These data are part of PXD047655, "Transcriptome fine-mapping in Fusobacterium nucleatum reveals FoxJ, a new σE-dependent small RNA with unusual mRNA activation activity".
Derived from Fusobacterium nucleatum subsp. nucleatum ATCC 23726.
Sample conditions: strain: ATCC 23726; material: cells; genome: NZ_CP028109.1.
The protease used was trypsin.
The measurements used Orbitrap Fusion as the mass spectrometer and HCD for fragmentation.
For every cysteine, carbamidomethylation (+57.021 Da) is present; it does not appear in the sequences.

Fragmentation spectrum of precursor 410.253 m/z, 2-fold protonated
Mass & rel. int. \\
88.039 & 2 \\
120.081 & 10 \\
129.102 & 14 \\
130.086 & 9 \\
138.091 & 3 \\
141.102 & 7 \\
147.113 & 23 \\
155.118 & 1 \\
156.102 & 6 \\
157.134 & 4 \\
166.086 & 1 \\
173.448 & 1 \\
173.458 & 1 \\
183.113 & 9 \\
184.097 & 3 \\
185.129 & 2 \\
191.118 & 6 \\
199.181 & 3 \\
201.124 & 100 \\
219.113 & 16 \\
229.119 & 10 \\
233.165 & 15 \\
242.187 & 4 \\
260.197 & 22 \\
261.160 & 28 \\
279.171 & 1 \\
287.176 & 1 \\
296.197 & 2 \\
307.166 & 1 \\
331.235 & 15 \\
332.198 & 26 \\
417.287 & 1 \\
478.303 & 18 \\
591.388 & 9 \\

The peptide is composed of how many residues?
The peptide is 7 residues long.

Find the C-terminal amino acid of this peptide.
Lysine, written K.

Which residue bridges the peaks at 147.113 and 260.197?
The distance between the peaks is 113.084, which fits the residue mass of leucine or isoleucine (L/I), 113.084.

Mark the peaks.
[(147.113, "y1 +K"), (260.197, "y2 +L"), (331.235, "y3 +A"), (478.303, "y4 +F"), (591.388, "y5 +I"), (296.197, "y5^2"), (229.119, "b2 +DL"), (129.102, "y1-H2O"), (130.086, "y1-NH3"), (242.187, "y2-H2O"), (88.039, "a1"), (201.124, "a2"), (157.134, "internal-AL-CO"), (185.129, "internal-AL"), (191.118, "internal-FA-CO"), (219.113, "internal-FA"), (233.165, "internal-IF-CO"), (261.160, "internal-IF"), (332.198, "internal-IFA"), (120.081, "immonium F")]

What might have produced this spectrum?
1. DLIFALK (99%)

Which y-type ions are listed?
y1, y2, y3, y4 and y5.

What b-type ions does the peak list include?
b2.

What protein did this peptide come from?
Bifunctional purine biosynthesis protein PurH (purH, Q8REV6), residues 392 to 398.

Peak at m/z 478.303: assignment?
The ion observed at m/z 478.303 is y4. It represents the last 4 residues (FALK), charge 1+.